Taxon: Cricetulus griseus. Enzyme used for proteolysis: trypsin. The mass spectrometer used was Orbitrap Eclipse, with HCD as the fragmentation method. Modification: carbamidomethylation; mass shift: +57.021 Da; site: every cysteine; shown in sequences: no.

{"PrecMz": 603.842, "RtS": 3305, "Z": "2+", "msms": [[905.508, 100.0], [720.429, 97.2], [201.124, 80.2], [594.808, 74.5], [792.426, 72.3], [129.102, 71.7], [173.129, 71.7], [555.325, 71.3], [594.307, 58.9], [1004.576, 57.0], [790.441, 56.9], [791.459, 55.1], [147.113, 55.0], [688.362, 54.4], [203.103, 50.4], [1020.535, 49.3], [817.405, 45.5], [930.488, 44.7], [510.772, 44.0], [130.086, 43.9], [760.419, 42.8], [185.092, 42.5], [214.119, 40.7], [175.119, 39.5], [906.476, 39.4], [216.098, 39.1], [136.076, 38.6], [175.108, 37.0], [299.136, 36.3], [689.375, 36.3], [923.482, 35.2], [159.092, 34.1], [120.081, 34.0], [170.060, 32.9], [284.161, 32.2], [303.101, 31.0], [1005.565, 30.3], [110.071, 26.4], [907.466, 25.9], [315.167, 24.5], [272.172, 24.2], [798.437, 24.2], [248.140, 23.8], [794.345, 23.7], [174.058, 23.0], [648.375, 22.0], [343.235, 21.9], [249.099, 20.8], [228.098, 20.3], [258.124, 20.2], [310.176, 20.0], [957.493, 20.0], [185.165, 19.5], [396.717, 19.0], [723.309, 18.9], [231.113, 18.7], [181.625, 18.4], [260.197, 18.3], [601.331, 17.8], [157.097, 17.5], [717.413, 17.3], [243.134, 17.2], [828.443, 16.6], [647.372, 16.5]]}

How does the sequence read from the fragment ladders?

For precursor m/z 603.842 and charge 2+: neutral mass 1205.669 Da.

y ladder, starting at 19.018 for water plus a proton, read from the C-terminus:
y1 147.113: +128.095 = K
y2 310.176: +163.063 = Y
y(n) 720.429: +410.253 = an unassigned stretch
y(n) 791.459: +71.030 = A
y(n) 905.508: +114.049 = N
y(n) 1004.576: +99.068 = V
Mass difference, last y ion to MH+: 202.10 = possibly T + T

What the steps support is <gap 202.10>VNA<gap 410.253>YK; they leave the rest open.

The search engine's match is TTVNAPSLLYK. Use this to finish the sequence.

Gap 202.10 -> TT (202.095)
Gap 410.253 -> PSLL (410.253)
Peptide mass: 1205.666 Da (calculated).

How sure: 99%
Ion assignments: 147.113 = y1 | 310.176 = y2 | 720.429 = y6 | 791.459 = y7 | 905.508 = y8 | 1004.576 = y9 | 203.103 = b2 | 129.102 = y1-H2O | 130.086 = y1-NH3 | 185.092 = b2-H2O | 284.161 = b3-H2O | 175.108 = a2 | 315.167 = internal TVN | 136.076 = imm. Y
Further peaks fit a co-eluting peptide: QFLESSELPR/2 at m/z 603.31, with 175.119 = y1 | 272.172 = y2 | 601.331 = y5 | 688.362 = y6 | 817.405 = y7 | 930.488 = y8